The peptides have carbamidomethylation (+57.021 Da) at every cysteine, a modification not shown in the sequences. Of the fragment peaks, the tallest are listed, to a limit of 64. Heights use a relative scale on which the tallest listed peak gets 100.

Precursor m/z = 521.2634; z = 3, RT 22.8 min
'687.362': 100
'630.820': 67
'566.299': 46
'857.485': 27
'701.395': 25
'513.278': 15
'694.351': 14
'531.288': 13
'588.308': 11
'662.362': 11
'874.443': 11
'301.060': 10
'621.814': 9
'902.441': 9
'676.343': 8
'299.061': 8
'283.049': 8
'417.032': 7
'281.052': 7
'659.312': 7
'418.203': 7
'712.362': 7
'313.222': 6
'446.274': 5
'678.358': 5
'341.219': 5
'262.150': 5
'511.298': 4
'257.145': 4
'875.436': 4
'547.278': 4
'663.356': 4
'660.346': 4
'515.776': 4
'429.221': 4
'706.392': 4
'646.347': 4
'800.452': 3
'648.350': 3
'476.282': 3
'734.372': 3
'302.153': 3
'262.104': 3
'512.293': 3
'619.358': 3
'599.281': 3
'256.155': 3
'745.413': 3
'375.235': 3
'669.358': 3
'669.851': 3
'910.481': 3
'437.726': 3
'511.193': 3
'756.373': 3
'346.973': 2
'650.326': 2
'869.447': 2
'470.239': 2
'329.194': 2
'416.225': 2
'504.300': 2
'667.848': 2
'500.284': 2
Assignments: 262.150 -> y2+, 375.235 -> y3+, 476.282 -> y4+, 662.362 -> y5+, 874.443 -> y7+, 437.726 -> y7++, 515.776 -> y8++, 566.299 -> y9++, 630.820 -> y10++, 687.362 -> y11++, 302.153 -> b3+, 621.814 -> y10-H2O++, 678.358 -> y11-H2O++, 470.239 -> internal TRPD, 500.284 -> internal LETR
Match: GMLETRPDWTISR - 99%
Monoisotopic mass: 1560.7719 Da | Precursor error: -2.2 ppm | Protein: Isoleucine--tRNA ligase (ileS, A0AAE6FV03) | Position in protein: 489-501 | Taxon: Myxococcus xanthus | Residues the ladder does not order: G1-M2, P7-D8, S12-R13

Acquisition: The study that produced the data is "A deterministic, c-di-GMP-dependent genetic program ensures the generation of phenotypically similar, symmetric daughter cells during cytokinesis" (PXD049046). Origin (species): Myxococcus xanthus. Conditions of this sample: material: cells; treatment: biotin 100 µM and cephalexin 35 µg/ml; time: 4 h; medium: 1% CTT liquid medium; extract: streptavidin enrichment of biotinylated proteins, on-bead tryptic digest. Proteolytic enzyme: trypsin. The instrument in this experiment was Orbitrap Exploris 480; ions were fragmented by HCD.